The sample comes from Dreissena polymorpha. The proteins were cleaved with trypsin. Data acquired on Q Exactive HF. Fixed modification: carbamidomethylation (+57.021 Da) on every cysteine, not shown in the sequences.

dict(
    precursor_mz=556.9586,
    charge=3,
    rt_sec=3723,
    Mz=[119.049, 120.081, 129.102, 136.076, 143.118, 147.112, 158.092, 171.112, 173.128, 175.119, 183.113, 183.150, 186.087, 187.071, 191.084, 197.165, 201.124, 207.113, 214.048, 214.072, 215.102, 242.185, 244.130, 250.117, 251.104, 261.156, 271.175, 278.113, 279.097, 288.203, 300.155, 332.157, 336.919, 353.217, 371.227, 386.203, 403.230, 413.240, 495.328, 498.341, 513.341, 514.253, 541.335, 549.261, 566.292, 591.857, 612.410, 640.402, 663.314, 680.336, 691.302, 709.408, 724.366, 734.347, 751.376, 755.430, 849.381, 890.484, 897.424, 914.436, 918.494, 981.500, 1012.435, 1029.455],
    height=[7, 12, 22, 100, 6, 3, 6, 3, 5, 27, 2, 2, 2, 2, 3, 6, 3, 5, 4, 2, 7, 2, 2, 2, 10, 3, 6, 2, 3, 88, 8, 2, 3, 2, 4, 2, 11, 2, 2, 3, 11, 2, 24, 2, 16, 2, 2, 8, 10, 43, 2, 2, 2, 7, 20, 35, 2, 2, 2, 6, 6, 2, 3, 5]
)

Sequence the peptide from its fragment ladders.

A precursor at m/z 556.9586 with charge 3+ means a neutral mass of 1667.854 Da.

y ladder from the C-terminus, baseline water + proton = 19.018:
y1 175.119: +156.101 = R
y2 288.203: +113.084 = L/I
y3 403.230: +115.027 = D
y4 566.292: +163.062 = Y
y5 680.336: +114.044 = N
y6 751.376: +71.040 = A
y7 914.436: +163.060 = Y
y8 1029.455: +115.019 = D
Between the last y ion and the whole peptide (MH+): 639.41 = residues not identified by this step

The b ladder begins at 1.007 (a proton) and is read from the N-terminus:
b2 242.185: +241.178 = possibly K + L/I (order not shown)
b3 371.227: +129.042 = E
b5 541.335: +170.108 = possibly A + V, or G + L/I (order not shown)
b6 640.402: +99.067 = V
b7 755.430: +115.028 = D
b8 918.494: +163.064 = Y

Putting the steps together: [241.178]E[170.108]VDYANYDLR. This is not a full sequence. Each L may be isoleucine.

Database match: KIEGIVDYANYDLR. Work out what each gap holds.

Gap 241.178 -> KI (241.179)
Gap 170.108 -> GI (170.106)
Calculated mass 1667.852 Da; observed 1667.854 Da.

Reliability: firm
Explained peaks:
136.08,imm Y
288.20,y2
680.34,y5
755.43,b7
175.12,y1
541.34,b5
751.38,y6
566.29,y4
403.23,y3
513.34,a5
251.10,int(DY-CO)
663.31,y5-NH3
300.16,int(IEG)
640.40,b6
734.35,y6-NH3
215.10,int(VD)
158.09,y1-NH3
143.12,int(GI-CO)
918.49,b8
914.44,y7
1029.46,y8
371.23,b3
279.10,int(DY)
1012.44,y8-NH3
171.11,int(GI)
386.20,y3-NH3
413.24,int(IEGI)
186.09,int(AN)
353.22,b3-H2O
278.11,int(NY)
187.07,int(EG)
612.41,a6
250.12,int(NY-CO)
332.16,y5-NH3^2+
242.19,b2
549.26,y4-NH3